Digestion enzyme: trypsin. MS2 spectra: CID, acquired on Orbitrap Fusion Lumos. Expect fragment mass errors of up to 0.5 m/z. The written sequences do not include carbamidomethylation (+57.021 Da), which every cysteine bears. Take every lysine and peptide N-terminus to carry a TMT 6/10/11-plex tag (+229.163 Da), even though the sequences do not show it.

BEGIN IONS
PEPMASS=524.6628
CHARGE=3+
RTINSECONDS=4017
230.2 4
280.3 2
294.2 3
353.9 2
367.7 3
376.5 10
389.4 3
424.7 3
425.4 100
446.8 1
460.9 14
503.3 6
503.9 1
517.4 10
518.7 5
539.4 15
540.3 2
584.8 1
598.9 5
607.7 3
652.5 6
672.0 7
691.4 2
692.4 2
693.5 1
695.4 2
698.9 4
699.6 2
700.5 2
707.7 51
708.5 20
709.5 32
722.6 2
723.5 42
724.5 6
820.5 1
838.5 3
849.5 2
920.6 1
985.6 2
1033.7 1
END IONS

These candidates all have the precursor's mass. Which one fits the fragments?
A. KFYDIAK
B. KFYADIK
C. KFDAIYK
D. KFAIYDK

It is C, KFDAIYK. The matched b and y ions number 8 for A, 6 for B, 15 for C and 6 for D.

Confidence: confident
Marked peaks: 425.4 b3++, 723.5 y4+, 539.4 y2+, 460.9 b4++, 517.4 b5++, 652.5 y3+, 724.5 y4+ 13C, 518.7 parent-H2O+++, 598.9 b6++, 294.2 b1++, 367.7 b2++, 838.5 y5+, 849.5 b3+, 985.6 y6+, 540.3 y2+ 13C, 1033.7 b5+, 920.6 b4+